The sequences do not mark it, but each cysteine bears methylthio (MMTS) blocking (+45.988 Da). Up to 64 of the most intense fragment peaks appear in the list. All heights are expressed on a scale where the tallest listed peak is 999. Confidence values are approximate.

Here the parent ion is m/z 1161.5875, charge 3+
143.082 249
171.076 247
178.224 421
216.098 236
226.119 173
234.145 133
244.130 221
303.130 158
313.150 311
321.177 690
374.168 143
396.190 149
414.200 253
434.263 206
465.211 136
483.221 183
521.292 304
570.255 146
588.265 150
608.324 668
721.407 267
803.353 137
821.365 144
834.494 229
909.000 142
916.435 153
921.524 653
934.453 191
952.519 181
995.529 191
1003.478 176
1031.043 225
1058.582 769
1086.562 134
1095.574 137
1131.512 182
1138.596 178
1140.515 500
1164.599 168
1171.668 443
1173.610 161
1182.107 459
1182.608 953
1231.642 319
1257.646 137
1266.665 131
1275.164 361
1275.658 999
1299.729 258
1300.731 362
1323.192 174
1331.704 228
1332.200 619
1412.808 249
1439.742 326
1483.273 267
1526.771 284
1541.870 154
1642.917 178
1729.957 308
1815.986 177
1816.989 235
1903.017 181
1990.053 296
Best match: AATSTSSSQLSVSSQASSSSTQLQLHSLLSSISSK
Est. probability: 99%
Also possible: none in contention
Mods: none
Formula: C142H244N42O59
Monoisotopic mass: 3481.7384 Da
Share of listed intensity explained: 76%
Backbone bonds with an ion: 23 of 34
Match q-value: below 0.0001
Source protein: Inactive tyrosine-protein kinase PRAG1 (Prag1, Q571I4)
Protein's organism: Mus musculus
Neutral mass: 3481.741 Da
Stretches of unproven order: S4-Q9, S14-Q15, S19-Q22, S34-K35
Fragment annotation: 143.082 = b2, 216.098 = internal SQ, 226.119 = b3-H2O, 234.145 = y2, 244.130 = b3, 303.130 = internal SSQ, 313.150 = b4-H2O, 321.177 = y3, 374.168 = internal SSQA, 414.200 = b5-H2O, 434.263 = y4, 521.292 = y5, 588.265 = b7-H2O, 608.324 = y6, 721.407 = y7, 803.353 = b9-H2O, 821.365 = b9, 834.494 = y8, 916.435 = b10-H2O, 921.524 = y9, 934.453 = b10, 995.529 = y19++, 1003.478 = b11-H2O, 1031.043 = y20++, 1058.582 = y10, 1086.562 = y21-NH3++, 1138.596 = y22++, 1171.668 = y11, 1173.610 = y23-NH3++, 1182.107 = y23++, 1182.608 = y23++ isotope, 1231.642 = y24++, 1275.164 = y25++, 1275.658 = y25++ isotope, 1299.729 = y12, 1300.731 = y12 isotope, 1323.192 = y26-NH3++, 1331.704 = y26++, 1332.200 = y26++ isotope, 1412.808 = y13, 1815.986 = y17, 1816.989 = y17 isotope, 1903.017 = y18, 1990.053 = y19

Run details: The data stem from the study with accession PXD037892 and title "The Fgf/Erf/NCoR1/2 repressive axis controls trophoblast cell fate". The biological source of the sample is Mus musculus. Anti-FLAG M2 co-immunoprecipitation from nuclear extracts of Tbl1x-3xFlag trophoblast stem cells; on-bead trypsin/LysC digestion; nano RSLC coupled to Orbitrap Fusion Lumos or Q Exactive HF. Experimental condition: strain: TSGFP trophoblast stem cell line; material: trophoblast stem cells; genotype: Tbl1x-3xFlag overexpression; treatment: PD0325901; dose: 3 µM; extract: anti-FLAG co-immunoprecipitation of nuclear extract, on-bead digest; method: Orbitrap Fusion Lumos. For digestion, trypsin was used. The technique used to fragment the peptides was HCD.